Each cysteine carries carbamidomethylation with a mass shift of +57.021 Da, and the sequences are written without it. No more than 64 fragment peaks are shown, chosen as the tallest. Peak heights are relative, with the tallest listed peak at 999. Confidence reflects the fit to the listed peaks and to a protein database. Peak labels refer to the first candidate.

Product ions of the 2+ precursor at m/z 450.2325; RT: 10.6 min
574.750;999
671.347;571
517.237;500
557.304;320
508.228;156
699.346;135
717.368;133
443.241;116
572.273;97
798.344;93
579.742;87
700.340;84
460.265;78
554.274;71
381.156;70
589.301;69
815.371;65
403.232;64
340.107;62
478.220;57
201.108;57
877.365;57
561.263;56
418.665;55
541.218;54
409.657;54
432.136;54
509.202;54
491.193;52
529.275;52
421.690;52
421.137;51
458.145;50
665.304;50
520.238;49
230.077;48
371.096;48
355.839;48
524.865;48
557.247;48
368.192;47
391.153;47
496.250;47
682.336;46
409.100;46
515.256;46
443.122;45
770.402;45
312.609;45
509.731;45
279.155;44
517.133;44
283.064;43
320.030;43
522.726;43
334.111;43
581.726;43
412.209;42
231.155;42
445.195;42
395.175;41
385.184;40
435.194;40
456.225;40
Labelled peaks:
- 279.155: y5 2+
- 403.232: y3
- 557.304: y5
- 671.347: y7
Leading candidate: EVGGPGQQK - very high
Calculated monoisotopic mass: 898.4508 Da
Share of listed intensity explained: 17%
Bonds covered: 3 of 8
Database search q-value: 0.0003
Source protein: Molybdopterin-synthase adenylyltransferase (moeB, A0A0H3CDC0)
Residues: 19-27
Measured neutral mass: 898.450 Da
Order taken from the database: E1-V2, P5-G6, Q7-K9

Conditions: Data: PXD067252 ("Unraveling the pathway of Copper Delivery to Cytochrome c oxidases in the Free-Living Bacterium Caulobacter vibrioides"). The sample originates from Caulobacter vibrioides NA1000. Conditions of this sample: strain: NA1000; material: whole cells. Protein cleavage by trypsin. The mass spectrometer was timsTOF Pro.